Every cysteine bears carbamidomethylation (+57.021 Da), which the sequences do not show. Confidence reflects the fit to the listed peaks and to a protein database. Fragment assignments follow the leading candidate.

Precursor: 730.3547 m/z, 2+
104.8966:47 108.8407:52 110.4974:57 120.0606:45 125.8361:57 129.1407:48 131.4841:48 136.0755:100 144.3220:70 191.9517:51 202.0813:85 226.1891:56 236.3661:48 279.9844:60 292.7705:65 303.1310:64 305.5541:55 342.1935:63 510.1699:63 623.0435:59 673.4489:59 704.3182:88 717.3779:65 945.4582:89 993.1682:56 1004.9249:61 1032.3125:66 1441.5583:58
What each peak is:
- b2, 202.0813
- y6, 704.3182
- y8, 945.4582
Candidate: NSLEAQIAEAEER (confidence 0.90)
Mods: none; Calculated monoisotopic mass: 1458.6951 Da; Precursor error: -0.1 ppm; Matched intensity: 15%; Bond coverage: 3 of 12; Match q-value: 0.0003; Organism: Sparus aurata; Precursor neutral mass: 1458.695 Da

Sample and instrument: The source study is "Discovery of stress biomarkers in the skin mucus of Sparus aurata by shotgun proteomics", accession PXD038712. The material is from Sparus aurata. The sample: material: skin mucus; treatment: hypoxia. For digestion, trypsin was used. For these measurements the instrument was Q Exactive.